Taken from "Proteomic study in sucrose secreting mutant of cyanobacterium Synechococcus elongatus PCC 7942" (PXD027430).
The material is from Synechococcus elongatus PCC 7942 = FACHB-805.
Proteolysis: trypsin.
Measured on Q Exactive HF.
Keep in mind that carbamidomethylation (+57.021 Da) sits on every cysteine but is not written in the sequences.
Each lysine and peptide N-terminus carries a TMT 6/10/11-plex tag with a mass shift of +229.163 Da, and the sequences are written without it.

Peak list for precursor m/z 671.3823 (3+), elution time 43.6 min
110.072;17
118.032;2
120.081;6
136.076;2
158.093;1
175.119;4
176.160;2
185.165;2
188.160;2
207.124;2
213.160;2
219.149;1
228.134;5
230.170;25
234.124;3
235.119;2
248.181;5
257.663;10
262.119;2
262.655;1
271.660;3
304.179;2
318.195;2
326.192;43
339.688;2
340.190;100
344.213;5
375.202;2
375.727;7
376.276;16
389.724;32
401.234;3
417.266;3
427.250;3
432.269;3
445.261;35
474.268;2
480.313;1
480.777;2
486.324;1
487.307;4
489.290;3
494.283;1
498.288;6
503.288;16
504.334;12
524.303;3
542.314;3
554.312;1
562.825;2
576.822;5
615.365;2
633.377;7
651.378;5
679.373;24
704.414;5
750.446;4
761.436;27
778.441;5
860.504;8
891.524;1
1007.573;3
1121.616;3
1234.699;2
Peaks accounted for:
110.072: immonium H
120.081: immonium F
185.165: int(VI-28)
207.124: int(PH-28)
213.160: int(VI)
228.134: int(IN)
230.170: whole tag
234.124: int(NF-28)
235.119: int(PH)
262.119: int(NF)
340.190: b4(2+)
344.213: b1
375.202: int(INF)
376.276: y1
389.724: b5(2+)
417.266: a2
427.250: b2-18
445.261: b2
474.268: int(VINF)
486.324: y2-18
487.307: y2-17
494.283: b7-18(2+)
503.288: b7(2+)
504.334: y2
524.303: b3-18
542.314: b3
576.822: b8(2+)
615.365: y3-18
633.377: y3
651.378: a4
679.373: b4
704.414: y4
750.446: a5
761.436: y5
778.441: b5
860.504: y6
891.524: b6
1007.573: y7
1121.616: y8
1234.699: y9
Top hit: NTPHVINFVGAEQK (prob. 99%)
Modifications: only the fixed ones
Elemental formula: C85[13C]8H148N22[15N]2O25
Theoretical neutral mass: 2011.1257 Da
Precursor mass error: -0.3 ppm
Cleavages seen: 13 of 13
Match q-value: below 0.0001
Measured neutral mass: 2011.125 Da